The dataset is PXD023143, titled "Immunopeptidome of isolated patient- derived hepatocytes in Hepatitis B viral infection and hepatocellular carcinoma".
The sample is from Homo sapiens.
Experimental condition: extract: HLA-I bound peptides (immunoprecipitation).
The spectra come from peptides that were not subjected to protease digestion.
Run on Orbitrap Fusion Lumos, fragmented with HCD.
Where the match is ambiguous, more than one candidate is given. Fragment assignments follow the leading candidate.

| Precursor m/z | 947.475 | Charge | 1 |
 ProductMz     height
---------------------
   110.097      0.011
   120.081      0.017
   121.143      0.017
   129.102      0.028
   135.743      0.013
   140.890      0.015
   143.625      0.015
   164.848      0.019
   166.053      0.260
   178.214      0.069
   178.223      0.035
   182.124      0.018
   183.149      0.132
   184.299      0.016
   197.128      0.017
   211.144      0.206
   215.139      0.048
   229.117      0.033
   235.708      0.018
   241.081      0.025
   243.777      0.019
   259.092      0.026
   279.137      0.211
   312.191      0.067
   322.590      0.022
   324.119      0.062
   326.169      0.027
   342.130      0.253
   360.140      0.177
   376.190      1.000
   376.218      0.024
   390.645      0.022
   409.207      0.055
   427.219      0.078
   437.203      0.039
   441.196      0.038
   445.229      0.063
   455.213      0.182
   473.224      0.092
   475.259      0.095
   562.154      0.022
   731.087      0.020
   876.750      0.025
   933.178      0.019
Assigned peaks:
* 376.19 = y3
* 166.05 = y1
* 279.14 = y2
* 211.14 = int PL
* 455.21 = b4-H2O
* 360.14 = b3
* 183.15 = int PL-CO
* 475.26 = y4
* 473.22 = b4
* 312.19 = y3-CH4SO
* 445.23 = a4
* 215.14 = y2-CH4SO
* 259.09 = b2
* 197.13 = int VP
Best match: EETIVPLM(ox), 0.99
Formula: C41H70N8O15S
Monoisotopic mass: 946.4681 Da
Bond coverage: 6 of 7
Protein: Centrosome-associated protein 350 (CEP350, Q5VT06)
Location: 2892-2899
Species: Homo sapiens
Observed mass: 946.468 Da
Order not shown by the fragments: none